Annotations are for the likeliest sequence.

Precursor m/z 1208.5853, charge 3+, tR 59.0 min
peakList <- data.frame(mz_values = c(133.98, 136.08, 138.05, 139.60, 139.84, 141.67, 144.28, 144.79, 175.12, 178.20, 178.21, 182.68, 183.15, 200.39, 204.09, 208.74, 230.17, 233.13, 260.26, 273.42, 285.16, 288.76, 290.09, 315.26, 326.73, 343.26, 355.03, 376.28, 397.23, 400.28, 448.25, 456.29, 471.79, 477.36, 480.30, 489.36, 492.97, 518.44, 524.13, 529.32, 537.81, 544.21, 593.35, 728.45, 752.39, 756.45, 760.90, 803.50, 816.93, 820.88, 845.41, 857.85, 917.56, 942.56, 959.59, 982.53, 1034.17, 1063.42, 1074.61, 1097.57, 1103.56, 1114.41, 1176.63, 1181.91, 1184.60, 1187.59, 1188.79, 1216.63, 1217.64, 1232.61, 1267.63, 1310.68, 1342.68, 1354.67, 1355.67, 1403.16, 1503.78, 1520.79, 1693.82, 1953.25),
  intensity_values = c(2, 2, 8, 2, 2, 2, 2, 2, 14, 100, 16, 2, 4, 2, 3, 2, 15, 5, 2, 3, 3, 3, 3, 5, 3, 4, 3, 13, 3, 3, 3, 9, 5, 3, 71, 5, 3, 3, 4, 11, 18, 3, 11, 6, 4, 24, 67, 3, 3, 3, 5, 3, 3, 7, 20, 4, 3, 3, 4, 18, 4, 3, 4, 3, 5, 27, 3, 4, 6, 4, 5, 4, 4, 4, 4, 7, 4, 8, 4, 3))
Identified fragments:
y1 175.12
y4 456.29
y5 593.35
y8 959.59
y8(2+) 480.30
y9 1074.61
y9(2+) 537.81
y13 1520.79
y13(2+) 760.90
y20(2+) 1103.56
b1 343.26
b2 400.28
b3 529.32
b5 756.45
b7 982.53
b8 1097.57
b9 1184.60
y8-17 942.56
y8-17(2+) 471.79
y13-17 1503.78
y13-17(2+) 752.39
b10-64 1267.63
b11-64 1354.67
a1 315.26
a5 728.45
Imm-Y 136.08
tag ion 230.17
b11-64 isotope 1355.67
Hits:
* [+229.1629]-IGELNPEDSM[+15.9949]SPSVEASDPYADDPIRHPALR [probable]
Calculated monoisotopic mass: 3622.7412 Da; Explained intensity: 53%; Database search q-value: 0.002; Source protein: Sulfite oxidase, mitochondrial (Suox, Q8R086); Location: 158-188; Taxon: Mus musculus; Order not shown by the fragments: L4-N5, P6-E7, M10-S11, P12-D18, P19-D22, P24-R26, P28-L30

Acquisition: Origin (species): Mus musculus. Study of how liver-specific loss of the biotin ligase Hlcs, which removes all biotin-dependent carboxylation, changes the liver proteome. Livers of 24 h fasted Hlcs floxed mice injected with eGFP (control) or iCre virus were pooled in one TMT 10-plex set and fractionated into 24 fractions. Sample conditions: run type: fraction series; material: liver; genotype: Hlcs floxed; time: 24 h fasted; tmt mix: eGFP-injected control and iCre-injected Hlcs liver knockout; fraction: 20. Protein cleavage by trypsin. Which instrument and fragmentation? Orbitrap Fusion Lumos and HCD.